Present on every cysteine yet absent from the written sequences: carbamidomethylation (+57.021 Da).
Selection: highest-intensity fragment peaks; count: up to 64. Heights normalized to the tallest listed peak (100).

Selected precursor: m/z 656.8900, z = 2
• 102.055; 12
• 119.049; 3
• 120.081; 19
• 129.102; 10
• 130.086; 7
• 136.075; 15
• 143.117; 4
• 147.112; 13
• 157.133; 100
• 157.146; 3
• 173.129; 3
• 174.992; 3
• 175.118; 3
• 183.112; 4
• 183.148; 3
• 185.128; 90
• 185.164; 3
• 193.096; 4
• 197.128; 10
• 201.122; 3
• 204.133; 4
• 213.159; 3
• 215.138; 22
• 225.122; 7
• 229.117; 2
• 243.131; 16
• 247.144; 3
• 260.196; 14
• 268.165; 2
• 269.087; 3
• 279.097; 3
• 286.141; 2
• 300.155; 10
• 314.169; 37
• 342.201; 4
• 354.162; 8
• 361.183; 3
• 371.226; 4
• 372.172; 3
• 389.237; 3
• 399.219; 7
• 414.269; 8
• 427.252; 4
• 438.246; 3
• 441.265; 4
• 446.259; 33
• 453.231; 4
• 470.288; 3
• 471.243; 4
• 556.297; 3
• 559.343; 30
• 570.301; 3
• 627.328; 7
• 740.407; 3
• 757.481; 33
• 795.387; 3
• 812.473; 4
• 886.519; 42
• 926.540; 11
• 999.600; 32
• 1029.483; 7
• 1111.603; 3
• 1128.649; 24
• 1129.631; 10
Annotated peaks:
ion	m/z
imm(E)	102.055
y1-H2O+	129.102
y1-NH3+	130.086
y1+	147.112
a2+	157.133
b2+	185.128
int(VI-CO)	185.164
int(EV-CO)	201.122
int(VI)	213.159
int(LE-CO)	215.138
int(LE-H2O)	225.122
int(EV)	229.117
int(LE)	243.131
y2+	260.196
int(IGE)	300.155
b3+	314.169
int(LEV)	342.201
int(ELE-H2O)	354.162
y3-H2O+	371.226
int(ELE)	372.172
y3+	389.237
b4+	427.252
int(LEVV)	441.265
y4+	446.259
int(ELEV)	471.243
b5+	556.297
y5+	559.343
y7+	757.481
y8+	886.519
y9+	999.600
y10+	1128.649
Peptide: ALELEVVIGEIK (confident, 99%)
Molecular formula: C60H105N13O19 | Calculated mass: 1311.7650 Da | Mass error: +0.4 ppm | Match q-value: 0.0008 | Neutral mass: 1311.765 Da

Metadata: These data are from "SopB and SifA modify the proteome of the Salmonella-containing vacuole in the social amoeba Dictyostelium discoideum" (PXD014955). The study's record names Dictyostelium discoideum and Salmonella enterica subsp. enterica serovar Typhimurium str. 14028S. Sample conditions: fraction: gel slice 5. Cleaved with trypsin. The measurements used Q Exactive as the mass spectrometer and HCD for fragmentation.